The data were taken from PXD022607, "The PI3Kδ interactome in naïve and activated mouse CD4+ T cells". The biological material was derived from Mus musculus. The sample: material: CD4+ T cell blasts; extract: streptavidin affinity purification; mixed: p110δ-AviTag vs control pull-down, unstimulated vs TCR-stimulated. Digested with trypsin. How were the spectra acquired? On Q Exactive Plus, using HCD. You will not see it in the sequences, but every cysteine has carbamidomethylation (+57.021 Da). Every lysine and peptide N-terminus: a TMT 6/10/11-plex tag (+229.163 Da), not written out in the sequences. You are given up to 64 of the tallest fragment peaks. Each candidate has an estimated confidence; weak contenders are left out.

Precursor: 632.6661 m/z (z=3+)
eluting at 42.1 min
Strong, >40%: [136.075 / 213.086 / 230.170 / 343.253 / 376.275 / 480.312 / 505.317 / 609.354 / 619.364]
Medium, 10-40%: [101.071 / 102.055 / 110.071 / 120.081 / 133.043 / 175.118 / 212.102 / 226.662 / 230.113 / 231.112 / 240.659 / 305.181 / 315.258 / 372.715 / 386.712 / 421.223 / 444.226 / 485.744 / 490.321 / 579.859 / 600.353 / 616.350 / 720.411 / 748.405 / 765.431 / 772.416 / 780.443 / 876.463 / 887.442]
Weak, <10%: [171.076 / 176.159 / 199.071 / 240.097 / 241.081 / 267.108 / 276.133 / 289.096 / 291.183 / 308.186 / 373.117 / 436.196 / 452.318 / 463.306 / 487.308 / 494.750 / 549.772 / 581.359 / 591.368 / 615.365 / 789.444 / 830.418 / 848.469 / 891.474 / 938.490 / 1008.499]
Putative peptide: LHEYN(deam)TQFQEK
Certainty: confident, 99%
Mods: deamidation on N5 | Calculated monoisotopic mass: 1894.9831 Da | Bonds covered: 9 of 10 | Measured neutral mass: 1894.976 Da
Annotated peaks: [(376.275, "y1 +K"), (505.317, "y2 +E"), (780.443, "y4 +FQ"), (343.253, "b1 +L"), (480.312, "b2 +H"), (240.659, "b2(2+)"), (609.354, "b3 +E"), (305.181, "b3(2+)"), (772.416, "b4 +Y"), (386.712, "b4(2+)"), (887.442, "b5 +N(deam)"), (444.226, "b5(2+)"), (494.750, "b6(2+) +T"), (487.308, "y2-H2O"), (615.365, "y3-H2O"), (616.350, "y3-NH3"), (308.186, "y3-H2O(2+)"), (891.474, "y5-NH3"), (485.744, "b6-H2O(2+)"), (549.772, "b7-H2O(2+)"), (315.258, "a1"), (452.318, "a2"), (581.359, "a3"), (212.102, "TQ-H2O internal"), (230.113, "TQ internal"), (267.108, "HE internal"), (276.133, "QF internal"), (101.071, "imm Q"), (102.055, "imm E"), (110.071, "imm H"), (120.081, "imm F"), (136.075, "imm Y"), (230.170, "cleaved tag")]